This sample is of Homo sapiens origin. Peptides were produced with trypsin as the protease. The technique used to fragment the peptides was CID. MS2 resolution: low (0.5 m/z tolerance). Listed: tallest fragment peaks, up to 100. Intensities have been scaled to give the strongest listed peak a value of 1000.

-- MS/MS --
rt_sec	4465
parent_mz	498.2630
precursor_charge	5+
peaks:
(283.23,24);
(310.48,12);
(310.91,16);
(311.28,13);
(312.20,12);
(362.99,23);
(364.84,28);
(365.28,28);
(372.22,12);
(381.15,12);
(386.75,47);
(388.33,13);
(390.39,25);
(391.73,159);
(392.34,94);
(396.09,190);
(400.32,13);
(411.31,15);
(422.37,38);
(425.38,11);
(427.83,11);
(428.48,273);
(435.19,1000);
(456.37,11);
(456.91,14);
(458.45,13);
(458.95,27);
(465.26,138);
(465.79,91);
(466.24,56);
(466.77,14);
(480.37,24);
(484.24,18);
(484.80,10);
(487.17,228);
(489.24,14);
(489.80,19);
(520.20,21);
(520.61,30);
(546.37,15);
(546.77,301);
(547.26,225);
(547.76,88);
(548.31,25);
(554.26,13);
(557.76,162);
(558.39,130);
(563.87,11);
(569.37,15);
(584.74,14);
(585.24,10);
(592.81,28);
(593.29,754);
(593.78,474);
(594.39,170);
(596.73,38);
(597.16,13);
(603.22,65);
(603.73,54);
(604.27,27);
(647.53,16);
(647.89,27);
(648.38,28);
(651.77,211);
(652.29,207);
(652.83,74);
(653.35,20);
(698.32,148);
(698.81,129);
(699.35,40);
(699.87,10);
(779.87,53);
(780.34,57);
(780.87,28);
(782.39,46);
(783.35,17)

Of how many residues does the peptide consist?
Number of residues: 18.

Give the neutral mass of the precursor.
Neutral mass: 2486.279 Da; formula: (m/z − 1.00728) × 5.

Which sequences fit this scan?
NK(tmtpro)DHPAFAPLYFPMELHR (prob. 0.99)

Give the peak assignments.
465.26 is y7++, 546.77 is y8++, 651.77 is y10++, 435.19 is y10+++, 547.26 is b2, 593.29 is b8++, 428.48 is b9+++, 698.32 is b10++, 557.76 is b7++ or y14-H2O+++